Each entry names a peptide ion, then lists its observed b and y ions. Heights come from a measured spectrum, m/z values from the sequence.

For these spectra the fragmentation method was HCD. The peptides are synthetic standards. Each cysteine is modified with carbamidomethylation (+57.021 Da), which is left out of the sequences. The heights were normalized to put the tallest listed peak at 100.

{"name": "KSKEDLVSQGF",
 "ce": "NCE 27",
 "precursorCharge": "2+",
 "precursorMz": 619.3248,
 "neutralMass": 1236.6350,
 "mz": [800.451,887.483,223.108,1015.542,166.086,438.198,508.275,701.383,536.785,351.166,588.299,1072.563,1109.547,444.245,344.229,400.729,473.272,1022.515,650.351,216.134,555.277],
 "RelativeIntensity": [100,33,32,30,29,27,23,19,18,16,14,13,12,6,5,5,4,4,4,3,2],
 "ion": ["b7","b8","y2","b9","y1","y4","b9²⁺","b6","b10²⁺","y3","b5","b10","y10","b8²⁺","b3","b7²⁺","b4","y9","y6","b2","y10²⁺"]}

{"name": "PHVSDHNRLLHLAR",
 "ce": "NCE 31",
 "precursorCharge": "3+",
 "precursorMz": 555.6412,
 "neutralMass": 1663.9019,
 "mz": [715.902,235.119,666.368,565.339,784.432,175.119,334.187,536.246,622.852,722.467,496.299,496.809,653.842,609.383,472.228,745.902,528.770,585.312,359.240,710.384,439.788,421.219,246.156],
 "RelativeIntensity": [100,56,54,47,18,9,5,5,4,2,2,2,2,2,1,1,1,1,1,1,1,1,1],
 "ion": ["y12²⁺","b2","y11²⁺","y9²⁺","y13²⁺","y1","b3","b5","y10²⁺","y6","y4","y8²⁺","b11²⁺","y5","b8²⁺","b13²⁺","b9²⁺","b10²⁺","y3","b12²⁺","y7²⁺","b4","y2"]}

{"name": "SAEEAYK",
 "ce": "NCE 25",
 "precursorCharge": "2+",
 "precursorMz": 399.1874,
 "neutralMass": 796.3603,
 "mz": [639.298,159.076,710.336,510.256,310.176,381.213,147.113,355.671,288.119,417.162,488.199,320.153],
 "RelativeIntensity": [100,46,25,23,14,13,10,6,4,1,1,1],
 "ion": ["y5","b2","y6","y4","y2","y3","y1","y6²⁺","b3","b4","b5","y5²⁺"]}